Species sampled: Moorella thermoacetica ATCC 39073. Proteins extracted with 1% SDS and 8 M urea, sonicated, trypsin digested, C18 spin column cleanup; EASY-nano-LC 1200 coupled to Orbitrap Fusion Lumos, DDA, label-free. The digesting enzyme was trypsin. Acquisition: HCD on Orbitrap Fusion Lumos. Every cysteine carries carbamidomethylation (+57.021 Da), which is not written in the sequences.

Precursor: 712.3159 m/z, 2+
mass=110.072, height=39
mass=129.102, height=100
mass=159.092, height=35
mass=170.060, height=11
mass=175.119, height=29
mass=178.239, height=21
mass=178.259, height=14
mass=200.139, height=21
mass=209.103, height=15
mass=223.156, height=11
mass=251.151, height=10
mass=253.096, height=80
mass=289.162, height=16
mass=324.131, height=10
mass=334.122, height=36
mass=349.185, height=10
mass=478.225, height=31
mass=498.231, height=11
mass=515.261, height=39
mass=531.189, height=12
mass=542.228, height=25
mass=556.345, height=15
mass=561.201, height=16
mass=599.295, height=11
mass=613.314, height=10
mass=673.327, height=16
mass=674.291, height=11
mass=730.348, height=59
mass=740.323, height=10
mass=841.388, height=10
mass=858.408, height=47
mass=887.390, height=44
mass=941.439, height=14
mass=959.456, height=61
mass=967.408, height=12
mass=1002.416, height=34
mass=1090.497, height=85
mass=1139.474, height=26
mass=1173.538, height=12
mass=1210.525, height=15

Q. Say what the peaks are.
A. 175.119 y(1) +R, 289.162 y(2) +N, 515.261 y(4) +PE, 673.327 y(6) +GT, 730.348 y(7) +G, 858.408 y(8) +Q, 959.456 y(9) +T, 1090.497 y(10) +M, 334.122 b(2) +WM[Oxidation], 498.231 y(4)-NH3, 841.388 y(8)-NH3, 941.439 y(9)-H2O, 1173.538 y(11)-CH4SO, 159.092 imm(W)

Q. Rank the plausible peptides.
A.
  WM[Oxidation]MTQGGTPENR (good)

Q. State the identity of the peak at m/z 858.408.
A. m/z 858.408 is due to y(8), that is, the last 8 residues (QGGTPENR), charge 1+.